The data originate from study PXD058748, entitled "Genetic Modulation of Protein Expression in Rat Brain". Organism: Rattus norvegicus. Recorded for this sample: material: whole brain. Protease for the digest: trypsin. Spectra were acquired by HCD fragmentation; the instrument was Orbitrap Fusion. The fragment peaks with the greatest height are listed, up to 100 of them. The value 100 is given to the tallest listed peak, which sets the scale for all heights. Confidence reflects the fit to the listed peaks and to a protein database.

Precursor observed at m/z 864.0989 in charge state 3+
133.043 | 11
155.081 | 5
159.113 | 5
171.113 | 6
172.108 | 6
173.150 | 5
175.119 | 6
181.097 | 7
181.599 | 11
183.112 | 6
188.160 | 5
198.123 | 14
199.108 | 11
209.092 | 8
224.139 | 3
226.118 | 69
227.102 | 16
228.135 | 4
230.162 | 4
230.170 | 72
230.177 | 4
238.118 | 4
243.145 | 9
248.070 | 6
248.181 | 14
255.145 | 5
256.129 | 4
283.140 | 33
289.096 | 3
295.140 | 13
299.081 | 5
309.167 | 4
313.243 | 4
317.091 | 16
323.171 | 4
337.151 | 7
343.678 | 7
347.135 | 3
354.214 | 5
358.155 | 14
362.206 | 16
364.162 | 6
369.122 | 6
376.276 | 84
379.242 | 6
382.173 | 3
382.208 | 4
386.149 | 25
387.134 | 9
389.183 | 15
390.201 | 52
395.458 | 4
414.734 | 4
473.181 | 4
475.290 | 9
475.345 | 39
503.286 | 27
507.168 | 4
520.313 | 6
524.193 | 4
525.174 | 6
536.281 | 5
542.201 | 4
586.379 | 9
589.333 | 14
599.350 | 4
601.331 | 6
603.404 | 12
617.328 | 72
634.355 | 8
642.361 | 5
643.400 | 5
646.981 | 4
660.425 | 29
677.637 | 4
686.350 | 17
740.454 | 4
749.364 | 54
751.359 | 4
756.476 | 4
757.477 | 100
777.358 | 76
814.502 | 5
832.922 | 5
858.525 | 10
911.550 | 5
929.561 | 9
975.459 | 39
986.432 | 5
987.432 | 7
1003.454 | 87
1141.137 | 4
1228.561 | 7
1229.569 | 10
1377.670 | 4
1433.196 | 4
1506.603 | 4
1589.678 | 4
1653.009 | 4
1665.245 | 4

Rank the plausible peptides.
[TMT6plex]-C[Carbamidomethyl]LNC[Carbamidomethyl]PEPQC[Carbamidomethyl]SSVATPGQVK[TMT6plex]
Confidence: 99%

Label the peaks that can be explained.
y1 +K[TMT6plex] = 376.276, y2 +V = 475.345, y3 +Q = 603.404, y4 +G = 660.425, y5 +P = 757.477, y5^2 = 379.242, y6 +T = 858.525, y7 +A = 929.561, b1 +[TMT6plex]-C[Carbamidomethyl] = 390.201, b2 +L = 503.286, b3 +N = 617.328, b4 +C[Carbamidomethyl] = 777.358, b6 +PE = 1003.454, b8 +PQ = 1228.561, y3-NH3 = 586.379, y4-NH3 = 643.400, y5-NH3 = 740.454, y7-H2O = 911.550, b6-NH3 = 986.432, a1 = 362.206, a2 = 475.290, a3 = 589.333, a4 = 749.364, a6 = 975.459, int(PG) = 155.081, int(VA) = 171.113, int(TP-H2O) = 181.097, int(PQ-CO) = 198.123, int(TP) = 199.108, int(PE-H2O) = 209.092, int(PQ) = 226.118, int(PE) = 227.102, int(LN) = 228.135, int(TPG-H2O) = 238.118, int(C[Carbamidomethyl]S) = 248.070, int(TPG) = 256.129, int(PGQ) = 283.140, int(QC[Carbamidomethyl]) = 289.096, int(C[Carbamidomethyl]PE-H2O) = 369.122, int(PGQV) = 382.208, int(PQC[Carbamidomethyl]) = 386.149, int(C[Carbamidomethyl]PE) = 387.134, int(PQC[Carbamidomethyl]S) = 473.181, immonium C(cam) = 133.043, tag ion = 230.170, b6-NH3 iso1 = 987.432

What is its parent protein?
E3 ubiquitin-protein ligase RNF14 (Rnf14, A6J3G1), residues 267 to 285 (other genes whose proteins hold it: 1).

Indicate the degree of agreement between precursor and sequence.
The error is -0.2 ppm relative to the theoretical m/z of 864.0991.